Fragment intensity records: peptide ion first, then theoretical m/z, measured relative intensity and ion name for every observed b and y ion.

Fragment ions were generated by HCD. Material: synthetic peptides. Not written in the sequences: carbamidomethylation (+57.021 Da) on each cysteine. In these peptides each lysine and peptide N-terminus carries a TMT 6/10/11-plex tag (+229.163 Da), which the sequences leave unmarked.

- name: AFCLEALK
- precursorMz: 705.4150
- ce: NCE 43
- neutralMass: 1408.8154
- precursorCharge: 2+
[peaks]
301.207   100 = b1
376.276   91 = y1
448.276   54 = b2
489.360   38 = y2
560.397   53 = y3
608.306   79 = b3
689.440   29 = y4
721.390   34 = b4
802.524   20 = y5
850.433   85 = b5
921.470   49 = b6
962.554   15 = y6
1034.554   15 = b7
1109.623   13 = y7

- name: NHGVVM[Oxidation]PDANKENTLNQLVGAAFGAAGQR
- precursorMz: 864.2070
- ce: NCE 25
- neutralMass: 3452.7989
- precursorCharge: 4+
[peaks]
175.119   2 = y1
269.650   1 = b3^2
319.185   3 = b4^2
353.685   2 = y7^2
360.199   8 = y3
368.719   7 = b5^2
431.236   7 = y4
442.237   26 = b6^2
481.272   2 = b2
502.273   7 = y5
502.767   5 = y11^2
546.633   1 = b11^3
548.276   5 = b8^2
559.295   34 = y6
583.795   3 = b9^2
627.661   2 = b13^3
637.362   5 = b4
640.816   2 = b10^2
661.344   9 = b14^3
699.038   6 = b15^3
706.363   35 = y7
736.430   5 = b5
737.053   17 = b16^3
777.400   27 = y8
779.739   100 = b17^3
787.426   1 = y16^2
817.434   67 = b18^3
819.445   7 = b11^2
844.447   2 = y17^2
848.437   16 = y9
850.456   25 = b19^3
857.787   1 = y23^3
869.464   19 = b20^3
883.466   8 = b6
883.967   6 = b12^2
893.143   12 = b21^3
905.459   85 = y10
916.822   8 = b22^3
940.988   5 = b13^2
965.844   1 = b23^3
984.852   2 = b24^3
991.512   5 = b14^2
1004.527   40 = y11
1008.531   1 = b25^3
1048.054   12 = b15^2
1095.545   1 = b8
1105.075   9 = b16^2
1117.611   8 = y12
1169.105   9 = b17^2
1225.647   8 = b18^2
1245.670   2 = y13
1275.181   3 = b19^2
1286.177   5 = y23^2
1359.713   3 = y14

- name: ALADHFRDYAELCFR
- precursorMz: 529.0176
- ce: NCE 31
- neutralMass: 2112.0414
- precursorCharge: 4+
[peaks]
175.119   14 = y1
241.613   9 = y3^2
298.155   10 = y4^2
301.207   9 = b1
322.187   29 = y2
347.533   2 = b7^3
369.211   14 = b5^2
385.875   51 = b8^3
414.291   16 = b2
440.230   31 = b9^3
442.745   1 = b6^2
463.909   36 = b10^3
482.218   100 = y3
485.328   12 = b3
505.238   23 = y11^3
506.923   46 = b11^3
543.581   2 = y12^3
544.617   4 = b12^3
578.309   26 = b8^2
595.302   64 = y4
600.355   58 = b4
615.290   8 = y9^2
659.841   39 = b9^2
688.824   41 = y10^2
695.359   56 = b10^2
724.345   37 = y5
737.414   2 = b5
757.354   13 = y11^2
759.881   96 = b11^2
795.382   7 = y6
814.867   6 = y12^2
816.423   11 = b12^2
850.386   2 = y13^2
896.438   1 = b13^2
906.928   1 = y14^2
958.445   4 = y7
1073.472   1 = y8

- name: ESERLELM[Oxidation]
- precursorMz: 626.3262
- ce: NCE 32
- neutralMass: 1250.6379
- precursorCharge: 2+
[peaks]
166.053   31 = y1
279.137   14 = y2
359.213   8 = b1
366.198   17 = b4^2
422.740   8 = b5^2
446.245   4 = b2
487.261   100 = b6^2
543.803   61 = b7^2
575.287   10 = b3
677.365   2 = y5
731.389   4 = b4
844.473   4 = b5
893.440   7 = y7
973.515   24 = b6
1086.599   10 = b7

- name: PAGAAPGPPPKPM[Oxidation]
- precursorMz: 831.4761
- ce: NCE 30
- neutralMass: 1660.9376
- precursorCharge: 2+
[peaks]
263.106   8 = y2
398.260   9 = b2
455.282   6 = b3
456.265   2 = y6^2
526.319   27 = b4
533.302   3 = y8^2
568.820   2 = y9^2
597.356   89 = b5
668.368   5 = y12^2
694.409   2 = b6
700.427   100 = b11^2
717.417   4 = y4
748.953   2 = b12^2
751.430   20 = b7
814.469   6 = y5
848.483   4 = b8
911.522   16 = y6
968.544   5 = y7
1065.596   48 = y8
1136.634   7 = y9
1207.671   1 = y10
1264.692   4 = y11
1335.729   3 = y12
1399.846   5 = b11

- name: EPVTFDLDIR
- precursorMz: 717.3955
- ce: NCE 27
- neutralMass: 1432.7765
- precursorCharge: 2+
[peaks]
175.119   7 = y1
288.203   100 = y2
359.213   29 = b1
516.314   18 = y4
918.477   14 = b6
1075.578   14 = y9
1146.588   36 = b8

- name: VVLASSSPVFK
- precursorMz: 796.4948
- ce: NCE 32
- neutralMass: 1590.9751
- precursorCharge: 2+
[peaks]
329.239   100 = b1
376.276   49 = y1
428.307   92 = b2
523.344   46 = y2
541.391   78 = b3
612.428   63 = b4
622.413   3 = y3
632.379   1 = y10^2
699.460   32 = b5
719.465   90 = y4
786.492   24 = b6
806.497   35 = y5
873.524   40 = b7
893.529   35 = y6
980.561   67 = y7
1051.599   65 = y8
1069.646   19 = b9
1164.683   57 = y9
1216.714   13 = b10
1263.751   62 = y10

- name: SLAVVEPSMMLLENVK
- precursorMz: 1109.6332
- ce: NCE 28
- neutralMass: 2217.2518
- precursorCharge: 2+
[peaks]
317.202   11 = b1
376.276   27 = y1
430.286   20 = b2
501.323   35 = b3
589.387   19 = y3
600.392   62 = b4
699.460   62 = b5
718.430   9 = y4
828.503   100 = b6
831.514   10 = y5
944.598   8 = y6
1075.638   8 = y7
1274.669   8 = b10
1390.764   68 = y10
1519.806   31 = y11
1618.875   20 = y12
1788.980   6 = y14

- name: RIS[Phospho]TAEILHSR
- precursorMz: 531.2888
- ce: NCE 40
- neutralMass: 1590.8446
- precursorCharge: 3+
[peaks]
175.119   100 = y1
193.639   44 = b1^2
200.109   16 = y3^2
256.651   8 = y4^2
262.151   25 = y2
386.271   15 = b1
399.210   55 = y3
419.723   6 = b5^2
484.244   13 = b6^2
512.294   58 = y4
625.378   34 = y5
754.421   24 = y6
825.458   15 = y7
926.505   11 = y8

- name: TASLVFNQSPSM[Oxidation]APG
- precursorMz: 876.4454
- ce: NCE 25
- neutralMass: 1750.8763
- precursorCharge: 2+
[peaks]
173.092   72 = y2
244.129   23 = y3
391.165   4 = y4
402.255   4 = b2
489.287   5 = b3
575.249   46 = y6
602.371   13 = b4
662.281   10 = y7
701.440   47 = b5
848.508   39 = b6
904.383   2 = y9
962.551   17 = b7
1090.609   43 = b8
1177.641   100 = b9
1361.726   5 = b11
1508.762   8 = b12
1579.799   16 = b13

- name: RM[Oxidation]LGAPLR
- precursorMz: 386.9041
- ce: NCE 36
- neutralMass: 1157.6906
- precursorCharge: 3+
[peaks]
175.119   100 = y1
193.132   37 = y3^2
193.639   38 = b1^2
228.650   3 = y4^2
267.157   2 = b2^2
288.203   14 = y2
352.210   4 = b4^2
385.256   79 = y3
387.728   23 = b5^2
436.255   3 = b6^2
456.293   26 = y4
513.314   83 = y5
626.398   21 = y6
774.449   2 = b5

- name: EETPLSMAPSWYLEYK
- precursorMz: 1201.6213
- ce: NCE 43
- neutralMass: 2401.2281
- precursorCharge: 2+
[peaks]
359.213   70 = b1
376.276   44 = y1
488.255   100 = b2
539.339   46 = y2
589.303   61 = b3
668.382   23 = y3
686.356   7 = b4
781.466   16 = y4
799.440   21 = b5
886.472   27 = b6
944.529   10 = y5
1017.512   9 = b7
1088.550   9 = b8
1130.608   2 = y6

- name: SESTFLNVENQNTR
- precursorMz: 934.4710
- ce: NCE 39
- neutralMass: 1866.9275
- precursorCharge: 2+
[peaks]
175.119   57 = y1
276.167   21 = y2
317.202   51 = b1
390.210   17 = y3
446.245   73 = b2
518.268   17 = y4
533.277   51 = b3
632.311   67 = y5
634.325   63 = b4
761.354   19 = y6
781.393   100 = b5
860.422   15 = y7
894.477   63 = b6
974.465   33 = y8
1008.520   82 = b7
1087.549   29 = y9
1107.588   21 = b8
1234.617   26 = y10
1236.631   24 = b9
1335.665   18 = y11
1350.674   5 = b10
1422.697   28 = y12
1551.740   8 = y13

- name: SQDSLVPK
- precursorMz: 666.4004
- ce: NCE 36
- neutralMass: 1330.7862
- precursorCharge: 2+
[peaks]
317.202   9 = b1
376.276   12 = y1
445.261   6 = b2
473.328   100 = y2
560.288   35 = b3
572.397   11 = y3
647.320   14 = b4
685.481   3 = y4
760.404   36 = b5
772.513   16 = y5
859.472   55 = b6
887.540   4 = y6
1015.599   3 = y7